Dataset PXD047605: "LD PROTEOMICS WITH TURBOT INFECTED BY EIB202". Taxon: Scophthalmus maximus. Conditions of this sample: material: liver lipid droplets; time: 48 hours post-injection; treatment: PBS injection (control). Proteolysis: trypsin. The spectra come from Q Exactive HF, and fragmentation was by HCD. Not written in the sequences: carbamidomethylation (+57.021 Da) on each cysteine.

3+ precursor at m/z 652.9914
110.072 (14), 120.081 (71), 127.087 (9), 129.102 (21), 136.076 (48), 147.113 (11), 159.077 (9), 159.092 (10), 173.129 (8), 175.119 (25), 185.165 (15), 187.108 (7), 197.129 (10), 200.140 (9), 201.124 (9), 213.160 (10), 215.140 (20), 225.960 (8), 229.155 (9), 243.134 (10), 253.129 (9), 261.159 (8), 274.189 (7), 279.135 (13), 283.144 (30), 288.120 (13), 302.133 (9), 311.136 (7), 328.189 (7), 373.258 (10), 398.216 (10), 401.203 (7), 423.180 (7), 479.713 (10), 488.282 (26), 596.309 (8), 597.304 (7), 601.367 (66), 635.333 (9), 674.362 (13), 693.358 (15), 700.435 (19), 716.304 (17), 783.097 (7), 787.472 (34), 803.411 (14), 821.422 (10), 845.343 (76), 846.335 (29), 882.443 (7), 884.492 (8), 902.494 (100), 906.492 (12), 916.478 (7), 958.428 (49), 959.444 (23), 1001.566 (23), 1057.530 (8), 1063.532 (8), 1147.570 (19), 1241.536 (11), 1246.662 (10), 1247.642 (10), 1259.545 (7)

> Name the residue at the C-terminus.
That is lysine (K).

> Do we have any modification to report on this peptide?
Nope.

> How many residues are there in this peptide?
16 residues long.

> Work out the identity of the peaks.
imm. H at 110.072, imm. F at 120.081, y1-H2O at 129.102, imm. Y at 136.076, y1 at 147.113, y2 at 261.159, a2 at 283.144, int SAE at 288.120, b2 at 311.136, y3 at 398.216, int SAEI at 401.203, y5 at 674.362, y6 at 803.411, y7 at 916.478, y9 at 1147.570

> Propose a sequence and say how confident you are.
{"FYSAEIVCALEYLHNK": 0.99}